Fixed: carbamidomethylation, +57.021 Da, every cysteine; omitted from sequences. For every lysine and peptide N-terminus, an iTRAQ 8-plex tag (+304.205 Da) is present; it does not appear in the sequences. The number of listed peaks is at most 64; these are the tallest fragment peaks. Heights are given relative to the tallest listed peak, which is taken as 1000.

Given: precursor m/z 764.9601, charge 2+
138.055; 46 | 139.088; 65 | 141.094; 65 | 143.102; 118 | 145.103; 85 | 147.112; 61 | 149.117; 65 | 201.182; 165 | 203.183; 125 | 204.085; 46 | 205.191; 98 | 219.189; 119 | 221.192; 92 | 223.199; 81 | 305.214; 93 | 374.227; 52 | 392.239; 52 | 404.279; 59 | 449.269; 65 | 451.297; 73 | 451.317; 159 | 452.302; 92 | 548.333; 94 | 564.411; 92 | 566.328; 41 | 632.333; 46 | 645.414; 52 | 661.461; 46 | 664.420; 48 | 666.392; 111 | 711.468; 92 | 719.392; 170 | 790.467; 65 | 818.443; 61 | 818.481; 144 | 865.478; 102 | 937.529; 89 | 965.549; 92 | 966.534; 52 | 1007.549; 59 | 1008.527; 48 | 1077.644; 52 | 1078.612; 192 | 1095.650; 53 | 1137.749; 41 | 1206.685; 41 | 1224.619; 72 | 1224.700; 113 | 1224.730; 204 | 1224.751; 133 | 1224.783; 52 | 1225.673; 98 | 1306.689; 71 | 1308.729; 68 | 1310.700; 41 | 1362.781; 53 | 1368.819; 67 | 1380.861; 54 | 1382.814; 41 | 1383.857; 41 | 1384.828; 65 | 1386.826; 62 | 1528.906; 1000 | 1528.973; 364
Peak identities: [(451.317, "y1 +K"), (564.411, "y2 +I"), (711.468, "y3 +F"), (392.239, "b1 +S"), (449.269, "b2 +G"), (548.333, "b3 +V"), (719.392, "b5 +GN"), (818.481, "b6 +V"), (965.549, "b7 +F"), (1078.612, "b8 +I"), (790.467, "a6"), (305.214, "cleaved tag")]
First choice: SGVGNVFIK (0.99)
PTMs: only the fixed ones | Chemical formula: C56[13C]14H117N17[15N]2O18 | Calculated monoisotopic mass: 1527.9234 Da | Mass error: -11.6 ppm | Cleavages seen: 7 of 8 | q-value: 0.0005

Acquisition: The sample comes from Felis catus. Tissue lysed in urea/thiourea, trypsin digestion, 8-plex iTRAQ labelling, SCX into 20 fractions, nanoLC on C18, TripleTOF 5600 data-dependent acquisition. Conditions of this sample: time: 7 days post-infection. The protease here was trypsin. The mass spectrometer used for acquisition was TripleTOF 5600.